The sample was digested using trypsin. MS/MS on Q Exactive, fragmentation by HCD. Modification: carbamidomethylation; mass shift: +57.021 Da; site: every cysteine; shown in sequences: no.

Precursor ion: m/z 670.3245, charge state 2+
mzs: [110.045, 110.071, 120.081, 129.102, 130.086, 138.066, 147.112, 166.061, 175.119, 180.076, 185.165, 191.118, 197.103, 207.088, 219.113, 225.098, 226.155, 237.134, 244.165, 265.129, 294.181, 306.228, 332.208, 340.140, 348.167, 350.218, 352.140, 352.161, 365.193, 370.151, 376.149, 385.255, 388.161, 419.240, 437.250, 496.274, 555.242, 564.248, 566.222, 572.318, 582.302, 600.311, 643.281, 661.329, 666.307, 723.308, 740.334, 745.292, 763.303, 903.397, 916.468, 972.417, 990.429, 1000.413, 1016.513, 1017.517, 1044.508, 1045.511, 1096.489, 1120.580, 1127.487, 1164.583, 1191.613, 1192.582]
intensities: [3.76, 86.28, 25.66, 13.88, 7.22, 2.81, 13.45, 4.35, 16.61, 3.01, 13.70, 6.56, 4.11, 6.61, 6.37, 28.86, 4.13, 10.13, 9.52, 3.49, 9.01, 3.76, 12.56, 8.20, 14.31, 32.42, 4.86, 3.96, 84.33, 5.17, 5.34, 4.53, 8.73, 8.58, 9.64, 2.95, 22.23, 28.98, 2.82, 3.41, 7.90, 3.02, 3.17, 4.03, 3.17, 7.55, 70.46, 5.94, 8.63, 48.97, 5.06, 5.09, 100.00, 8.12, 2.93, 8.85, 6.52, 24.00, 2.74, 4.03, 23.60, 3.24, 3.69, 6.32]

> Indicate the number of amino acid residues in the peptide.
Its length is 10 residues.

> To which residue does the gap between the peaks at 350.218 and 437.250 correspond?
Gap of 87.032 observed, consistent with residue mass 87.032 for serine (S).

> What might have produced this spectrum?
LVHSYPYDW(kyn)R (probable)

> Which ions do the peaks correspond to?
110.071,imm. H
175.119,y1
185.165,a2
197.103,internal HS-28
207.088,internal HS-18
225.098,internal HS
237.134,internal VH
332.208,b3-18
348.167,y2-17
350.218,b3
365.193,y2
370.151,internal HSY-18
376.149,internal PYD
388.161,internal HSY
419.240,b4-18
437.250,b4
555.242,y8-18(2+)
564.248,y8(2+)
566.222,internal PYDW(kyn)
572.318,a5
582.302,b5-18
600.311,b5
643.281,y4
723.308,y5-17
740.334,y5
903.397,y6
972.417,y7-18
990.429,y7
1127.487,y8